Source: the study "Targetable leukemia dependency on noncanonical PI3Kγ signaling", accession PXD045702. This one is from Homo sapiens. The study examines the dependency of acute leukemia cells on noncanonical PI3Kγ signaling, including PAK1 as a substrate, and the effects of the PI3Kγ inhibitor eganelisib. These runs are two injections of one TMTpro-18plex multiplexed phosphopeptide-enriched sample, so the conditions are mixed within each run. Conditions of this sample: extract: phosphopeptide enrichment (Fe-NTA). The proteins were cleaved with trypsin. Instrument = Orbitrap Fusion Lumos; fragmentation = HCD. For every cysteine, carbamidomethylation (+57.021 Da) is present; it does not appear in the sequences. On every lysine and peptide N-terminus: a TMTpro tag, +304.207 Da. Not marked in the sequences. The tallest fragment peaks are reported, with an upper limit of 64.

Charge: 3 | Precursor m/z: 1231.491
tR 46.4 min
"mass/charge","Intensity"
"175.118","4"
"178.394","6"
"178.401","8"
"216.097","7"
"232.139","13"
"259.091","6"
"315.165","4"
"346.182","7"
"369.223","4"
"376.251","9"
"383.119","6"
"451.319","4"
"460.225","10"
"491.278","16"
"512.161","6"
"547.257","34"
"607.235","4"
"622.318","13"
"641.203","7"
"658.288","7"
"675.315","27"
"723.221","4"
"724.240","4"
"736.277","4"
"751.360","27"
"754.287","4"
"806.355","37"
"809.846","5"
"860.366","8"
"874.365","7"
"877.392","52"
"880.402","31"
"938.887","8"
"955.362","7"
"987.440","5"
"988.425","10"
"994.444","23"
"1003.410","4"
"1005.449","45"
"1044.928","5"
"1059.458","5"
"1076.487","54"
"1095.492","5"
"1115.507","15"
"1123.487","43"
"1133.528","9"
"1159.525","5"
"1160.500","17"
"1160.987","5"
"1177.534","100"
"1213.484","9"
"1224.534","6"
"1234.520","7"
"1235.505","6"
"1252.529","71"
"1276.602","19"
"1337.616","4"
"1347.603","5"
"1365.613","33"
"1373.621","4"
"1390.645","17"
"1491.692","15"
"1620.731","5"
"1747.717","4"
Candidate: ADMEENEEIS[Phospho]S[Phospho]DEEETNVTAQAMQSNNGR, probability 99%
Modifications: phosphorylation on S10 and phosphorylation on S11
Chemical formula: C132[13C]7H225N39[15N]2O68P2S2
Monoisotopic mass: 3691.4501 Da
Explained intensity: 85%
Bond coverage: 24 of 28
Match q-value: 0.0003
Observed mass: 3691.451 Da
Order not shown by the fragments: S10-E14
Peak annotations:
- 1177.534: y11
- 1252.529: b8
- 1076.487: y10
- 877.392: y8
- 1005.449: y9
- 1123.487: b7
- 806.355: y7
- 547.257: y5
- 1365.613: b9
- 880.402: b5
- 675.315: y6
- 751.360: b4
- 994.444: b6
- 1276.602: y12
- 1160.500: y11-NH3
- 1390.645: y13
- 491.278: b2
- 1491.692: y14
- 232.139: y2
- 622.318: b3
- 460.225: y4
- 988.425: y9-NH3
- 376.251: b1
- 860.366: y8-NH3
- 658.288: y6-NH3
- 1234.520: b8-H2O
- 346.182: y3
- 216.097: internal TN
- 1224.534: a8
- 1235.505: b8-NH3
- 259.091: internal EE
- 1620.731: y15
- 1347.603: b9-H2O
- 1095.492: a7
- 1159.525: y11-H2O
- 987.440: y9-H2O
- 1059.458: y10-NH3
- 175.118: y1
- 315.165: internal TNV
- 1337.616: a9
- 1373.621: y13-NH3